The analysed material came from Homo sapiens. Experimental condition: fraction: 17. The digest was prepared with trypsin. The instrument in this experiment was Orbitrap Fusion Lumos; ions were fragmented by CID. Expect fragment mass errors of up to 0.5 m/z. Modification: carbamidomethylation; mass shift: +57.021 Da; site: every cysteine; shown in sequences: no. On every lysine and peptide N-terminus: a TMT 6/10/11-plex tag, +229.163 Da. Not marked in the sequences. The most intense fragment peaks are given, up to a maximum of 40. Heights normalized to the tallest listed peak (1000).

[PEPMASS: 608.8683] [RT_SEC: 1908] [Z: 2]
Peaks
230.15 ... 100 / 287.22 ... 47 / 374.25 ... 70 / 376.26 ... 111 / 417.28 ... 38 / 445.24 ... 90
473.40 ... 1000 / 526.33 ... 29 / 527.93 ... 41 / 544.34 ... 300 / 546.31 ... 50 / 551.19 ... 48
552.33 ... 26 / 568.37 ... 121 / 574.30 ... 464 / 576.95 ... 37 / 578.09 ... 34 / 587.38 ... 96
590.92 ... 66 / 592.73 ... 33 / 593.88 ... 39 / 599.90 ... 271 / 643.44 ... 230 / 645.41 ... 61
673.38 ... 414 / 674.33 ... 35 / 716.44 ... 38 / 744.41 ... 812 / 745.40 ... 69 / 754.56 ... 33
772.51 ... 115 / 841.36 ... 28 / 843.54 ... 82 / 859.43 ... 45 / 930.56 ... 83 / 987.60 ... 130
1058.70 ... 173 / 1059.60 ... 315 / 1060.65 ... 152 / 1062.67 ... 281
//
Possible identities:
1. GSAEVAPK 0.99
Mods: only the fixed ones | Elemental formula: C48[13C]8H95N11[15N]2O16 | Error: -0.7 ppm | Intensity explained: 72% | Cleavages seen: 7 of 7 | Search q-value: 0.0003 | Species: Homo sapiens | Observed mass: 1215.722 Da
Peak identities: b1 at 287.22, b2 at 374.25, y1 at 376.26, a3 at 417.28, b3 at 445.24, y2 at 473.40, y3-H2O at 526.33, y3 at 544.34, a4 at 546.31, b4 at 574.30, parent-H2O²⁺ at 599.90, y4 at 643.44, a5 at 645.41, b5 at 673.38, b5 13C at 674.33, a6 at 716.44, b6 at 744.41, b6 13C at 745.40, y5-H2O at 754.56, y5 at 772.51, b7 at 841.36, y6 at 843.54, y7 at 930.56